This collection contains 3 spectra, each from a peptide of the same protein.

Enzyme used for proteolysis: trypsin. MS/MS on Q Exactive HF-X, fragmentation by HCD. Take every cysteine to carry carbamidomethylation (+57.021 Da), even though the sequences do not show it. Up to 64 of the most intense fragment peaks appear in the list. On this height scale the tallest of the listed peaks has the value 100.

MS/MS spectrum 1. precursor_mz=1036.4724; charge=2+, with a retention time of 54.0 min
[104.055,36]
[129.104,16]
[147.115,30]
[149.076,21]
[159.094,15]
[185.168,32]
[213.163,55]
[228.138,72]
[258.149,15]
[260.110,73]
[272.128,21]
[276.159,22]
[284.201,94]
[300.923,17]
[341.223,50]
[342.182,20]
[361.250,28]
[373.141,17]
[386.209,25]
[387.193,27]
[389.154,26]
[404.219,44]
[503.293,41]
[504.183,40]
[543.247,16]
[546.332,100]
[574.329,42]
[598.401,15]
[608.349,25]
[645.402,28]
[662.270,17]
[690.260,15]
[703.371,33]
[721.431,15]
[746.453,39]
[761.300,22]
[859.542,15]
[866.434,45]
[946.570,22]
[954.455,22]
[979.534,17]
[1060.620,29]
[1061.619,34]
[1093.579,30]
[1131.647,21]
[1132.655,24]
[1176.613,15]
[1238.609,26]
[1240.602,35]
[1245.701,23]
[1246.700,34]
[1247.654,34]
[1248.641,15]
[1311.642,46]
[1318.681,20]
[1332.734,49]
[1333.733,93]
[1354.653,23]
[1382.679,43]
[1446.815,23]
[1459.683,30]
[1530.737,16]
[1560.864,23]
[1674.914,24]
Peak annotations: y1+ +K (147.12), y2+ +E (276.16), y3+ +Q (404.22), y4+ +V (503.29), y5+ +A (574.33), y6+ +E (703.37), y7+ +Y (866.43), y10+ +M(ox)NL (1240.60), y11+ +A (1311.64), y12+ +A (1382.68), b2+ +MQ (260.11), b3+ +E (389.15), b4+ +D (504.18), b5+ +W (690.26), b6+ +A (761.30), y1-H2O+ (129.10), y2-H2O+ (258.15), y3-H2O+ (386.21), y3-NH3+ (387.19), y12-CH4SO+ (1318.68), a5+ (662.27), int. QED (373.14), imm M (104.06), imm W (159.09)
Proposed peptides:
1. MQEDWAAM(ox)NLYEAVQEK	99%
Probably co-isolated: LVALNNLSNANSLTVGQTLK (2+, m/z 1035.60): b2+ (213.16), b3+ (284.20), y3+ (361.25), y5+ (546.33), y6+ (645.40), y7+ (746.45), y9+ (946.57), y10+ (1060.62), y11+ (1131.65), y12+ (1245.70), y13+ (1332.73)

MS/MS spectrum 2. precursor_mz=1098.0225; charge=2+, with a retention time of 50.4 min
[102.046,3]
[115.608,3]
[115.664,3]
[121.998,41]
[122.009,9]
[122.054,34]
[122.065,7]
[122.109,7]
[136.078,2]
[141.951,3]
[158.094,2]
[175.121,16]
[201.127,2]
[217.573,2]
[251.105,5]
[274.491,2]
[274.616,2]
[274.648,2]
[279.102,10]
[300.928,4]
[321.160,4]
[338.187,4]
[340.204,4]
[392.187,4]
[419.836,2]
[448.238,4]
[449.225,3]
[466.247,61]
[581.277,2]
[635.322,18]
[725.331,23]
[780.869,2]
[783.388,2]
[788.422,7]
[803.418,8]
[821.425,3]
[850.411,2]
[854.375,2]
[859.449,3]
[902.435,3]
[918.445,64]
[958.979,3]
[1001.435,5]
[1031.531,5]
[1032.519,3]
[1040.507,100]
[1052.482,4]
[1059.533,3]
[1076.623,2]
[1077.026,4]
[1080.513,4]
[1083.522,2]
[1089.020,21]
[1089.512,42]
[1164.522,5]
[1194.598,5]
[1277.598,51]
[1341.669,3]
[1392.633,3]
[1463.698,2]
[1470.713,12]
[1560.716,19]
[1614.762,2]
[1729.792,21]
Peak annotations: y1+ +R (175.12), y2+ +Y (338.19), y3+ +Q (466.25), y4+ +D (581.28), y6+ +GS (725.33), y7+ +E (854.38), y9+ +YF (1164.52), y10+ +L (1277.60), y11+ +D (1392.63), y13+ +PA (1560.72), y13++ (780.87), y15++ +SR (902.44), y16++ +L (958.98), y17++ +Y (1040.51), b2+ +DY (279.10), b3+ +L (392.19), b5+ +SR (635.32), b7+ +PA (803.42), b8+ +D (918.45), b9+ +L (1031.53), b10+ +Y (1194.60), b11+ +F (1341.67), b12+ +E (1470.71), b14+ +GS (1614.76), b15+ +D (1729.79), y1-NH3+ (158.09), y2-NH3+ (321.16), y3-H2O+ (448.24), y3-NH3+ (449.23), a2+ (251.11), precursor-H2O++ (1089.02), precursor-NH3++ (1089.51), int. LS (201.13), imm Y (136.08)
Proposed peptides:
1. DYLSRPADLYFEGSDQYR	99%

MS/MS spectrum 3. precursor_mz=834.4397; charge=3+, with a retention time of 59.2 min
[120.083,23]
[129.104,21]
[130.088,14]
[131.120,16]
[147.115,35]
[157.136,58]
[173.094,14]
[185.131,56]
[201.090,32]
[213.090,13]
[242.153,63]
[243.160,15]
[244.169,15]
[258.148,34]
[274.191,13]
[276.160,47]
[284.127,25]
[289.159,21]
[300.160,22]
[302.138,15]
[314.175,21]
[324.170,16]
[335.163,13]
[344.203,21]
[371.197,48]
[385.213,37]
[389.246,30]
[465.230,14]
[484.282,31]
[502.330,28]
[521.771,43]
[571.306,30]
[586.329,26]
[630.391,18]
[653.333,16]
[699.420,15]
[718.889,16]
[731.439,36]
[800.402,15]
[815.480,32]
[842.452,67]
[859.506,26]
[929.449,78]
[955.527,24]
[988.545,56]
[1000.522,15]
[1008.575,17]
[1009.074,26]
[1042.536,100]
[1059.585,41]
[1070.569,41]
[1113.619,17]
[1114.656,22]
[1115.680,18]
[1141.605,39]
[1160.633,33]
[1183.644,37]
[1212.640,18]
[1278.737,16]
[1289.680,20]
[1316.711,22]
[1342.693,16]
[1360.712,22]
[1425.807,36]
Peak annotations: y1+ +K (147.12), y2+ +E (276.16), y3+ +I (389.25), y4+ +L (502.33), y5+ +Q (630.39), y6+ +T (731.44), y7+ +Q (859.51), y8+ +E (988.55), y9+ +A (1059.59), y10+ +T (1160.63), y11+ +E (1289.68), y12+ +A (1360.71), b3+ +SVH (324.17), b6+ +LTD (653.33), b7+ +F (800.40), b8+ +E (929.45), b8++ (465.23), b9+ +L (1042.54), b9++ (521.77), b10+ +V (1141.61), b10++ (571.31), b11+ +A (1212.64), y1-H2O+ (129.10), y1-NH3+ (130.09), y2-H2O+ (258.15), y12-H2O+ (1342.69), y15-H2O++ (842.45), int. TA (173.09), int. AE (201.09), int. QL (242.15), int. AET-H2O (284.13), int. VAE (300.16), int. AET (302.14), int. QLIE (484.28), imm F (120.08)
Proposed peptides:
1. SVHLTDFELVAETAEQTQLIEK	99%

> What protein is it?
Isoleucine--tRNA ligase (ileS, A0A1D2JR27, Brochothrix thermosphacta).

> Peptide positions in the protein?
MQEDWAAMNLYEAVQEK (27-43), DYLSRPADLYFEGSDQYR (541-558), SVHLTDFELVAETAEQTQLIEK (776-797).

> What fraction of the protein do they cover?
The sequence coverage is 57 of 926 residues, equal to 6%.